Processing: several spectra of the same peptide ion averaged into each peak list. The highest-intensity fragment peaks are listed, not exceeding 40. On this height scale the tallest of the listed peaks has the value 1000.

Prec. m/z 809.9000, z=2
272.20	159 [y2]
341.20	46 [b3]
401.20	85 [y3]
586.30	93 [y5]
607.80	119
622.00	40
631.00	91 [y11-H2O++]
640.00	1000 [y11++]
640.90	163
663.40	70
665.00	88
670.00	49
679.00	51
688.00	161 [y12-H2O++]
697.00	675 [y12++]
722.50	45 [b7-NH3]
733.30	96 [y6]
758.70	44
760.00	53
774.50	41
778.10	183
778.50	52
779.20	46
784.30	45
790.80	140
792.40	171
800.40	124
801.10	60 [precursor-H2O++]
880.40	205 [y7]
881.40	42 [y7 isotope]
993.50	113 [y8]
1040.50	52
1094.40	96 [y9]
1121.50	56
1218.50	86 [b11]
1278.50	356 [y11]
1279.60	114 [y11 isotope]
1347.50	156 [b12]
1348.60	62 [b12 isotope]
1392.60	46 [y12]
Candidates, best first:
  LINPSTLM[+15.9949]M[+15.9949]GQEPR, 0.99
Monoisotopic mass: 1617.7855 Da
Explained intensity: 71%
Backbone bonds with an ion: 9 of 13
Source protein: 26S proteasome regulatory subunit rpn11 (rpn11, P41878)
Species: Schizosaccharomyces pombe
Order taken from the database: P4-S5, G10-Q11, P13-R14

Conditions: Source organism: Schizosaccharomyces pombe. Fragmented by CID. Low-resolution MS/MS; allow 0.5 m/z on fragment masses.